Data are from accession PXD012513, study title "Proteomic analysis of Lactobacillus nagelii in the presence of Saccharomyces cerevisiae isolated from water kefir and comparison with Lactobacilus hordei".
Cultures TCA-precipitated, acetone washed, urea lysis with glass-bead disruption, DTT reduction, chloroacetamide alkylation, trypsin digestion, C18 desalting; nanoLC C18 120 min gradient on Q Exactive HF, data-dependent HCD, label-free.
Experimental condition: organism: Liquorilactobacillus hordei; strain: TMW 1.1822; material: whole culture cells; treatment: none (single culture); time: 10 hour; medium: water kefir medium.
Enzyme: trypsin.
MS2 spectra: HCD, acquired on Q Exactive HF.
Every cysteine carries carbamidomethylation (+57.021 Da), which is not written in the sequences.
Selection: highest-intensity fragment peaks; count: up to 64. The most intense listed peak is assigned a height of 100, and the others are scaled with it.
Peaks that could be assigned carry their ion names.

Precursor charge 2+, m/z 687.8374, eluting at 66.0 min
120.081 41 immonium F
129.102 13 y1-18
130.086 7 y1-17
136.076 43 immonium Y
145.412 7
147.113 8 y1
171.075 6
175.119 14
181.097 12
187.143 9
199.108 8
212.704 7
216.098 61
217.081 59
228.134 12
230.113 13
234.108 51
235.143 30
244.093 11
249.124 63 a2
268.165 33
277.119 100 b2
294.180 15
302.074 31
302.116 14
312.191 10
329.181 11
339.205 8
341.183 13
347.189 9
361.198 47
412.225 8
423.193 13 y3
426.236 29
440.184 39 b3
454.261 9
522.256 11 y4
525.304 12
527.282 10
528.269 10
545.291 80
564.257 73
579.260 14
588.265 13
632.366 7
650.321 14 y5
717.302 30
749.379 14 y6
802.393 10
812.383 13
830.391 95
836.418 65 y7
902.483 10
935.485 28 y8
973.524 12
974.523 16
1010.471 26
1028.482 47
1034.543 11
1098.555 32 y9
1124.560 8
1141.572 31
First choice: FEYVSVQVM(ox)EK (probable, 90%)
Share of listed intensity explained: 32%; Cleavages seen: 8 of 10; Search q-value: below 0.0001; Protein match: Peptidase T (pepT, A0A3Q8CYM1); Organism: Liquorilactobacillus hordei; Neutral mass: 1373.660 Da